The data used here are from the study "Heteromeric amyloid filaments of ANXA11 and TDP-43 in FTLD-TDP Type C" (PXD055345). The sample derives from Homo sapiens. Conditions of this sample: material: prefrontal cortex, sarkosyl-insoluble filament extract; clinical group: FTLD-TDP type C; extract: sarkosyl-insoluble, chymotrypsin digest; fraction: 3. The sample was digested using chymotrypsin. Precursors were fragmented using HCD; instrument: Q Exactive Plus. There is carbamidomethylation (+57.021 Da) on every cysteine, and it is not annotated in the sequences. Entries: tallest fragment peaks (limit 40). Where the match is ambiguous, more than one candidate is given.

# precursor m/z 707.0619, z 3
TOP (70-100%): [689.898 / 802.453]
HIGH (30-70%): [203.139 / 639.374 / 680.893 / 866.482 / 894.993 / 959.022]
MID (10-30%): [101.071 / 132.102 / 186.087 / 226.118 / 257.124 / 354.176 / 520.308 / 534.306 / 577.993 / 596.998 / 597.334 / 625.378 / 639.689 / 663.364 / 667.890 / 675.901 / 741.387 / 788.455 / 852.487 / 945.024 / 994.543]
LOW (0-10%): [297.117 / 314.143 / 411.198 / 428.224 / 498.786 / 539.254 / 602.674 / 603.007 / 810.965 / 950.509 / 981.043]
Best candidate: RRLKEQGQAPITPQQGQAL - confident
Calculated monoisotopic mass: 2118.1658 Da
Matched intensity: 73%
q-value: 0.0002
Protein: Rho-related GTP-binding protein RhoG (RHOG, P84095)
Protein positions: 127-145
Taxon: Homo sapiens
Precursor neutral mass: 2118.164 Da
Ion assignments: 689.898 -> b12²⁺, 802.453 -> b14²⁺, 680.893 -> b12-H2O²⁺, 959.022 -> b17²⁺, 866.482 -> b15²⁺, 894.993 -> b16²⁺, 639.374 -> b11²⁺, 203.139 -> y2, 534.306 -> b9²⁺, 186.087 -> internal QG, 132.102 -> y1, 354.176 -> internal PQQ, 226.118 -> internal PQ, 101.071 -> immonium Q, 741.387 -> y7, 257.124 -> internal QQ, 994.543 -> b18²⁺, 314.143 -> internal QGQ, 411.198 -> internal PQQG, 539.254 -> internal PQQGQ, 498.786 -> b8²⁺, 950.509 -> b17-NH3²⁺